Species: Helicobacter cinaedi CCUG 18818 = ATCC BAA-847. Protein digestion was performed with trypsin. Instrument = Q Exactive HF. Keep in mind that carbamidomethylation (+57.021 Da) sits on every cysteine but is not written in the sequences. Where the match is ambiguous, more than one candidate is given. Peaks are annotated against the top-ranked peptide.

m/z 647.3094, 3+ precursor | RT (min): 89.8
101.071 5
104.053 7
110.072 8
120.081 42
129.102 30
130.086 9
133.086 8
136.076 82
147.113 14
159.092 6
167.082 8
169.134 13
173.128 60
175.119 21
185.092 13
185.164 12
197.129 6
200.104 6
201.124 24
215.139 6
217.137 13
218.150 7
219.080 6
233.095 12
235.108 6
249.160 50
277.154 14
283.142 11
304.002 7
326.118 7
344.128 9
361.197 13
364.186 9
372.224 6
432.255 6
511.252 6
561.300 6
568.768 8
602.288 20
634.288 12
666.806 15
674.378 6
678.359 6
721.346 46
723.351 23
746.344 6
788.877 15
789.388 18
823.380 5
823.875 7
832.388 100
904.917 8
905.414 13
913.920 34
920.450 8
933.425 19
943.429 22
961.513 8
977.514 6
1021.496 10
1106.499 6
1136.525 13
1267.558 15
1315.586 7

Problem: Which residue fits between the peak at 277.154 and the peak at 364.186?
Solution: The difference is 87.032, which corresponds to serine (S), residue mass 87.032.

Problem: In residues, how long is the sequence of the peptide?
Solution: The peptide has 15 residues.

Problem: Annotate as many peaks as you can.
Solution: 175.119 [y1+] | 721.346 [y5+] | 933.425 [y7+] | 602.288 [y9++] | 666.806 [y10++] | 723.351 [y11++] | 788.877 [y12++] | 832.388 [y13++] | 913.920 [y14++] | 277.154 [b2+] | 364.186 [b3+] | 1315.586 [y10-NH3+] | 823.380 [y13-H2O++] | 823.875 [y13-NH3++] | 904.917 [y14-H2O++] | 905.414 [y14-NH3++] | 249.160 [a2+] | 173.128 [int IS-CO] | 201.124 [int IS] | 219.080 [int SM] | 104.053 [M immonium] | 136.076 [Y immonium] | 159.092 [W immonium]

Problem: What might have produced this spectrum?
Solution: IYSMIENRPDWCISR, very strong
Probably co-isolated: EMTAQIMDTMDIEKER (3+, m/z 647.63): 432.255 [y3+] | 561.300 [y4+] | 920.450 [y7+] | 1021.496 [y8+] | 1136.525 [y9+] | 1267.558 [y10+]